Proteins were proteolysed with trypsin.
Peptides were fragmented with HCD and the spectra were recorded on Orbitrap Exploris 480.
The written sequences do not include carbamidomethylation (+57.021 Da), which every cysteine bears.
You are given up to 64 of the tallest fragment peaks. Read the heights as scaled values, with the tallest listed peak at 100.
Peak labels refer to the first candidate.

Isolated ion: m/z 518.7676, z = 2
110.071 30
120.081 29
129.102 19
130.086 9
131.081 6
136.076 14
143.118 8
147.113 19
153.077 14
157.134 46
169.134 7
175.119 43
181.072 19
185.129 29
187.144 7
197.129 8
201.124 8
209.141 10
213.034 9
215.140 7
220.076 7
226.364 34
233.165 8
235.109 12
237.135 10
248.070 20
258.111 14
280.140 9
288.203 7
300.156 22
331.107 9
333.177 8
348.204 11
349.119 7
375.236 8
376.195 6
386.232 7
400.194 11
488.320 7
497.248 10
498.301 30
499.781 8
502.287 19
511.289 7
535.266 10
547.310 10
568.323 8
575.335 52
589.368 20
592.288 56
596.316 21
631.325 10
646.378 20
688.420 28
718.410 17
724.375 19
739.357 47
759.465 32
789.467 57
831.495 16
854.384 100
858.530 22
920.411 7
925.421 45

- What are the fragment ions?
  175.119: y(1)+ +R; 288.203: y(2)+ +L; 575.335: y(5)+ +GMV; 688.420: y(6)+ +I; 789.467: y(7)+ +T; 248.070: b(2)+ +SC; 349.119: b(3)+ +T; 386.232: y(7)-H2O++; 331.107: b(3)-H2O+; 220.076: a(2)+

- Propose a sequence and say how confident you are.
  SCTIGMVLR
ID confidence: 0.99
Runners-up: n/a
Probable second peptide in the scan: LADFGSCLR, 2+, precursor 519.76. Ions: 185.129: b(2)+; 300.156: b(3)+; 535.266: y(4)+; 592.288: y(5)+; 739.357: y(6)+; 854.384: y(7)+; 925.421: y(8)+